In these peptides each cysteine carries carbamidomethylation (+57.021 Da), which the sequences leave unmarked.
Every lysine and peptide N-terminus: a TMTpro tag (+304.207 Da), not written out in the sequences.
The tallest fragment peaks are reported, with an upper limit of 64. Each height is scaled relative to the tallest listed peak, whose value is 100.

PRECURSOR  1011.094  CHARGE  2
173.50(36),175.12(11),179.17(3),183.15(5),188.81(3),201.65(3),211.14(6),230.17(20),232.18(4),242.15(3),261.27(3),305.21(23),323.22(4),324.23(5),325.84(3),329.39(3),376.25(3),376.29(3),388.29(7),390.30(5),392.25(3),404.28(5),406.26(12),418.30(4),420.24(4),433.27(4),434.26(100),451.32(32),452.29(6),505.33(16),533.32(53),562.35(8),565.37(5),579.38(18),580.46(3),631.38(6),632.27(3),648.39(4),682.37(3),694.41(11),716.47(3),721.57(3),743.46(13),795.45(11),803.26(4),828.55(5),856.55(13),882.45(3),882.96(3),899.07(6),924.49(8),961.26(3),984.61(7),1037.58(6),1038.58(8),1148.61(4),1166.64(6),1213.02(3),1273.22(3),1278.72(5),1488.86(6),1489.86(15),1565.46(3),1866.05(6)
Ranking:
1) EVPLIQIETDQK (0.99)
Modified residues: only the fixed ones; Theoretical neutral mass: 2020.1702 Da; Order not fixed by the main ion series: P3-L4
Annotation: 183.15 (int(PL-CO)), 211.14 (int(PL)), 242.15 (int(IQ)), 305.21 (intact tag), 324.23 (int(PLI)), 406.26 (a1), 434.26 (b1), 451.32 (y1), 452.29 (int(PLIQ)), 505.33 (a2), 533.32 (b2), 562.35 (y2-NH3), 565.37 (int(PLIQI)), 579.38 (y2), 694.41 (y3), 743.46 (b4), 795.45 (y4), 828.55 (a5), 856.55 (b5), 924.49 (y5), 984.61 (b6), 1037.58 (y6), 1148.61 (y7-NH3), 1278.72 (y8), 1488.86 (y10)

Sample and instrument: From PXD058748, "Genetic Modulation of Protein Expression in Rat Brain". The sample was obtained from Rattus norvegicus. Sample conditions: material: whole brain. Protease for the digest: trypsin. Spectra were acquired by HCD fragmentation; the instrument was Orbitrap Fusion.